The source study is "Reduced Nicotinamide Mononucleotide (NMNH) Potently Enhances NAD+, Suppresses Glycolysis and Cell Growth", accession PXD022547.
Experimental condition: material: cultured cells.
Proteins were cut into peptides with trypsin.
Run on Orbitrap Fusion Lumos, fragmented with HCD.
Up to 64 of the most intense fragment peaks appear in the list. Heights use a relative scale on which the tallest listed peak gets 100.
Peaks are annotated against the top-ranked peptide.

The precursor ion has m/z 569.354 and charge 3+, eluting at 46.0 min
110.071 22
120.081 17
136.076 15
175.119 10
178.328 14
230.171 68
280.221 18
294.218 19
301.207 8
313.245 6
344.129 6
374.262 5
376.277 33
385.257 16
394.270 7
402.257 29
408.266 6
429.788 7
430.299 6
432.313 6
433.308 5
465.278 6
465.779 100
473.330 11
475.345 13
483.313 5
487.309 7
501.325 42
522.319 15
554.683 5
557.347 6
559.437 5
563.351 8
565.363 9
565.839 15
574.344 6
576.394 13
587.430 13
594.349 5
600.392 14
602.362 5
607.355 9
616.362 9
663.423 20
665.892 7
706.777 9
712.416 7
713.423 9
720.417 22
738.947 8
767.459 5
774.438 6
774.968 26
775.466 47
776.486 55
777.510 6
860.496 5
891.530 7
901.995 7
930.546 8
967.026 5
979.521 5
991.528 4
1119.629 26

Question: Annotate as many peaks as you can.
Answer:
- b4++, 465.779
- cleaved tag, 230.171
- y1, 376.277
- y8, 1119.629
- y4, 663.423
- b1++, 294.218
- b5++, 522.319
- b6++, 565.839
- y2, 475.345
- b1, 587.430
- y3, 576.394
- b7++, 616.362
- b7-H2O++, 607.355
- b4, 930.546
- parent-H2O+++, 563.351
- y6, 891.530
- b8++, 665.892
- internal PMD, 344.129
- b3++, 408.266
- a1, 559.437

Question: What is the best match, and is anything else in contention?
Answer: [TMT6plex]-K[TMT6plex]PMDLSTVK[TMT6plex]
Est. probability: 99%

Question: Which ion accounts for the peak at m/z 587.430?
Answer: It is b1 at m/z 587.430: the first residue (K), charge 1+.

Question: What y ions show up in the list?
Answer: y1, y2, y3, y4, y6 and y8.

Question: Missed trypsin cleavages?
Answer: None present.